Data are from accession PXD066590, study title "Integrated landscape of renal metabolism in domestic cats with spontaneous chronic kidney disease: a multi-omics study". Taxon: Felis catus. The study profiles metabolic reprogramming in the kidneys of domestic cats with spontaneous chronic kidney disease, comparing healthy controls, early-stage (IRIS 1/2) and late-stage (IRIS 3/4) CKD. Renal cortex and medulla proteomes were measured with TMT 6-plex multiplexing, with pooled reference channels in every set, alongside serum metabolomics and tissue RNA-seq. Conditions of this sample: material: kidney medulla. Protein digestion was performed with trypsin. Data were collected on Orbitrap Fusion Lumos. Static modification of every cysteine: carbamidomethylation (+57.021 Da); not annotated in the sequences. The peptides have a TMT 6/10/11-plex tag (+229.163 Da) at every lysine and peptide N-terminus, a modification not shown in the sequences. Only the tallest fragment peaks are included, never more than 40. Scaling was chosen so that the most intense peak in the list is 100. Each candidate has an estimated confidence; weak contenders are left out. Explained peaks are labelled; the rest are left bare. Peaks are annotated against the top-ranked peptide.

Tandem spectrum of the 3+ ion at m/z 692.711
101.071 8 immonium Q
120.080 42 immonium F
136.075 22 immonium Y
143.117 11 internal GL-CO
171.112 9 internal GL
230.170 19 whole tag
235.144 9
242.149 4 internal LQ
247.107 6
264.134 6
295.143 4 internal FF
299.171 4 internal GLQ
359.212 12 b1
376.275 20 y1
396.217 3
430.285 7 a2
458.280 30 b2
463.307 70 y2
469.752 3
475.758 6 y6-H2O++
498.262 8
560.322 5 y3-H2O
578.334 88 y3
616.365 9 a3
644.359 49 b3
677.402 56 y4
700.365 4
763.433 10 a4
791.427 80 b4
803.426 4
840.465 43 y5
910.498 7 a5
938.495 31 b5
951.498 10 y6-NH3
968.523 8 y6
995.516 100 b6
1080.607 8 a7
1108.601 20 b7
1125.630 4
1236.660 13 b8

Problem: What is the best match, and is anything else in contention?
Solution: EVWFFGLQYVDSK
Probability correct: 0.99

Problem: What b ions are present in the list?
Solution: b1, b2, b3, b4, b5, b6, b7 and b8.

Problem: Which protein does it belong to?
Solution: FERM domain-containing protein (RDX, A0ABI7XKC6), residues 41 to 53.

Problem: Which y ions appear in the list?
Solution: y1, y2, y3, y4, y5 and y6.

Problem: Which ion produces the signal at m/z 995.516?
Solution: At m/z 995.516 the ion is b6, which denotes the first 6 residues (EVWFFG), charge 1+.